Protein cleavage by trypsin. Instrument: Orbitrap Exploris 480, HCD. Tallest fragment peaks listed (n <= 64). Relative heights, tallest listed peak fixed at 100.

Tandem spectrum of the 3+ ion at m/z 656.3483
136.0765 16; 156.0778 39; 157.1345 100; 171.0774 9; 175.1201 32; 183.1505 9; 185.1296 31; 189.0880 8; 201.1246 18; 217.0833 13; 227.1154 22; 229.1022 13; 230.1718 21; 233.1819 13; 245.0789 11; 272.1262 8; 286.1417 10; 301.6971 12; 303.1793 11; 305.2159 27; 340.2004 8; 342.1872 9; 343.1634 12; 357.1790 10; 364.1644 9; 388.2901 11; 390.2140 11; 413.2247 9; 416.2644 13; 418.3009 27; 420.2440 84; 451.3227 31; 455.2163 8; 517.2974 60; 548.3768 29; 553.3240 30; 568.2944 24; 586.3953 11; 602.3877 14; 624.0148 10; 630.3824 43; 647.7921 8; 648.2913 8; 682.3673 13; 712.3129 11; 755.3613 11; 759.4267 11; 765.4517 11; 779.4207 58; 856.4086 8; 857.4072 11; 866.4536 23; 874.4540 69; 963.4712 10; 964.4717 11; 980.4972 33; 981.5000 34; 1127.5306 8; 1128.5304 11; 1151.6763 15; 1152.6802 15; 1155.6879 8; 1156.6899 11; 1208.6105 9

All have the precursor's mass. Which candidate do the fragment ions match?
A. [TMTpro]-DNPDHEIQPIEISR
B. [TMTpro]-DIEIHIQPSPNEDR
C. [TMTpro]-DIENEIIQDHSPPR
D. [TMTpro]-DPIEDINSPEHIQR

The answer is D.

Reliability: 0.99
Marked peaks: 175.12 is y1+ | 303.18 is y2+ | 416.26 is y3+ | 553.32 is y4+ | 682.37 is y5+ | 779.42 is y6+ | 390.21 is y6++ | 866.45 is y7+ | 980.50 is y8+ | 1208.61 is y10+ | 420.24 is b1+ | 517.30 is b2+ | 630.38 is b3+ | 759.43 is b4+ | 874.45 is b5+ | 963.47 is y8-NH3+ | 602.39 is a3+ | 217.08 is internal ED-CO | 245.08 is internal ED | 343.16 is internal DIN | 364.16 is internal PEH | 455.22 is internal PIED | 305.22 is tag ion | 964.47 is y8-NH3+ isotope | 981.50 is y8+ isotope